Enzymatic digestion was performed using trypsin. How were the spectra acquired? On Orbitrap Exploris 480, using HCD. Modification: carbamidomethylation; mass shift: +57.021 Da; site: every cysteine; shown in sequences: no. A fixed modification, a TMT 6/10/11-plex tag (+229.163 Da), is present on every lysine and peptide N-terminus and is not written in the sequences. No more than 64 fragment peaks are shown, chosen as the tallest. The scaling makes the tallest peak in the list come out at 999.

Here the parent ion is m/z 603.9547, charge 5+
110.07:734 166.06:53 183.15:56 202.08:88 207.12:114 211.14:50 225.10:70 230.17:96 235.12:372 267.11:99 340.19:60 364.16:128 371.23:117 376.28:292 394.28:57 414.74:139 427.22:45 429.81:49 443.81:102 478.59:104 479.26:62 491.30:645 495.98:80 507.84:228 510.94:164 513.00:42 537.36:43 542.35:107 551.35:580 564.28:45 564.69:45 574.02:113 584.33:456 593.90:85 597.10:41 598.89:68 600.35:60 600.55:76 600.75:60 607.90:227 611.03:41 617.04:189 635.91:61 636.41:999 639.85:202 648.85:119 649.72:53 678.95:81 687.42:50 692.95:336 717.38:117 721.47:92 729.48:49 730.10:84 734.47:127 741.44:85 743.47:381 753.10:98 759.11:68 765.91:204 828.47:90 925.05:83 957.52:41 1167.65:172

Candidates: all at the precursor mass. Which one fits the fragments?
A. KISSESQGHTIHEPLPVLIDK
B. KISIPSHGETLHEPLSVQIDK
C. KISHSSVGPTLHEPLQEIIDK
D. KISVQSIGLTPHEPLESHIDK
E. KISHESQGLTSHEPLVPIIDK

Chosen: D (KISVQSIGLTPHEPLESHIDK).

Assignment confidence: 0.99
Ion assignments: 110.07 [imm H], 183.15 [internal PL-CO], 207.12 [internal PH-CO], 211.14 [internal PL], 225.10 [internal SH], 230.17 [tag ion], 235.12 [internal PH], 267.11 [internal HE], 340.19 [internal EPL], 364.16 [internal PHE], 371.23 [y4^2], 376.28 [y1], 394.28 [b3^2], 414.74 [y5^2], 427.22 [internal PLES], 443.81 [b4^2], 478.59 [y10^3], 479.26 [y6^2], 491.30 [y2], 507.84 [b5^2], 510.94 [y11^3], 542.35 [b6-H2O^2], 551.35 [b6^2], 564.28 [internal PLESH], 574.02 [b12^3], 584.33 [y8^2], 598.89 [b7-H2O^2], 600.35 [parent-H2O^5], 600.55 [parent-NH3^5], 600.75 [parent-NH3^5 iso1], 607.90 [b7^2], 617.04 [b13^3], 636.41 [b8^2], 639.85 [y9-H2O^2], 648.85 [y9^2], 692.95 [b9^2], 717.38 [y10^2], 730.10 [b16^3], 734.47 [b10-H2O^2], 741.44 [y4], 743.47 [b10^2], 759.11 [b17^3], 765.91 [y11^2], 828.47 [y5], 925.05 [b13^2], 957.52 [y6], 1167.65 [y8]